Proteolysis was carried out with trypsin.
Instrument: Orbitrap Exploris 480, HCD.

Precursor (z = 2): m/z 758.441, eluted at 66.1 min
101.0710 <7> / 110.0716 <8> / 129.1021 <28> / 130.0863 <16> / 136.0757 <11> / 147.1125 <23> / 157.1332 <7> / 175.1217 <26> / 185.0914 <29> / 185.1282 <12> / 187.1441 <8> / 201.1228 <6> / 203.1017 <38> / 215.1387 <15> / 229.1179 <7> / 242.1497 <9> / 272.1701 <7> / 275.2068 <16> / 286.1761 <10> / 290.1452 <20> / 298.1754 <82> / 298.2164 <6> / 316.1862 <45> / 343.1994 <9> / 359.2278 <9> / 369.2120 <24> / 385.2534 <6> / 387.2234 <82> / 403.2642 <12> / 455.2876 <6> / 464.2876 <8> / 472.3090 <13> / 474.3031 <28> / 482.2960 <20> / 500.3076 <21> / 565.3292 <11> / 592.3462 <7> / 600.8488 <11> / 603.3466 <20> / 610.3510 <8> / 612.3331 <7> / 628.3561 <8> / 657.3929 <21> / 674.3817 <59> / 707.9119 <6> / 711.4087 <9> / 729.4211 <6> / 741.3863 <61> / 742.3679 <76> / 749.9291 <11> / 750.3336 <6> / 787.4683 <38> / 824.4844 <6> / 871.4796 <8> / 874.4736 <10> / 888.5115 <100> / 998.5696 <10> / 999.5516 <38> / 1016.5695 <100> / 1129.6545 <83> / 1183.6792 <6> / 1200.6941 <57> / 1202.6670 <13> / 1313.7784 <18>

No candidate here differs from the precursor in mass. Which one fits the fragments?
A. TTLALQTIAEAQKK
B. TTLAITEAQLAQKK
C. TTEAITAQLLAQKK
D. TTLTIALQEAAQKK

A: TTLALQTIAEAQKK.

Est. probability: 0.99
Peak assignments:
147.11  y1
275.21  y2
403.26  y3
474.30  y4
603.35  y5
674.38  y6
787.47  y7
888.51  y8
1016.57  y9
1129.65  y10
565.33  y10++
1200.69  y11
600.85  y11++
1313.78  y12
657.39  y12++
707.91  y13++
203.10  b2
316.19  b3
387.22  b4
500.31  b5
729.42  b7
129.10  y1-H2O
130.09  y1-NH3
385.25  y3-H2O
871.48  y8-NH3
998.57  y9-H2O
999.55  y9-NH3
185.09  b2-H2O
298.18  b3-H2O
369.21  b4-H2O
482.30  b5-H2O
610.35  b6-H2O
711.41  b7-H2O
824.48  b8-H2O
359.23  a4
472.31  a5
749.93  precursor-NH3++
157.13  internal LA-CO
185.13  internal LA
187.14  internal TL-CO
215.14  internal TL
242.15  internal LQ
286.18  internal TLA
343.20  internal LQT
101.07  Imm-Q